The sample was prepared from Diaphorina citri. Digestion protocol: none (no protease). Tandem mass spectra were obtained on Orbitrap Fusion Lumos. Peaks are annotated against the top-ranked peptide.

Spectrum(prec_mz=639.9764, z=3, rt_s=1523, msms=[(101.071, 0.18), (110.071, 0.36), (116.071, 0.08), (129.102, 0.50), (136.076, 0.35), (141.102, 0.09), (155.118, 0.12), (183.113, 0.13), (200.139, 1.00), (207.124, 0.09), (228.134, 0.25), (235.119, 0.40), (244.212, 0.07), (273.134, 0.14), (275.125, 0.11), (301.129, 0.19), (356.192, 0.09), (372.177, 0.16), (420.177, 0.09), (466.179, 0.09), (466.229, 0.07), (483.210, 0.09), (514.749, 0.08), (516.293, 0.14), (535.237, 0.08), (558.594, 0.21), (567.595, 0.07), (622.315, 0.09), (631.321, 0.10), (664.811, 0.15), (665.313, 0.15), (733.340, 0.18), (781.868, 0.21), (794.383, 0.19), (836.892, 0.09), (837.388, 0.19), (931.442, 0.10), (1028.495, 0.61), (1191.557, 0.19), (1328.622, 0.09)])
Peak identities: 116.071 -> y1+, 516.293 -> y4+, 631.321 -> y5+, 794.383 -> y6+, 931.442 -> y7+, 466.229 -> y7++, 1028.495 -> y8+, 514.749 -> y8++, 1191.557 -> y9+, 1328.622 -> y10+, 664.811 -> y10++, 733.340 -> y11++, 781.868 -> y12++, 228.134 -> b2+, 356.192 -> b3+, 836.892 -> y13-H2O++, 837.388 -> y13-NH3++, 200.139 -> a2+, 207.124 -> int(PH-CO), 235.119 -> int(PH), 273.134 -> int(HY-CO), 275.125 -> int(HH), 301.129 -> int(HY), 372.177 -> int(PHH), 101.071 -> Imm-Q, 110.071 -> Imm-H, 136.076 -> Imm-Y, 665.313 -> y10++ 13C
Proposed peptide: NIQPHHYPHYDRPFP (near certain, 99%)
PTMs: none
Formula: C90H120N26O22
Organism: Diaphorina citri
Neutral mass: 1916.907 Da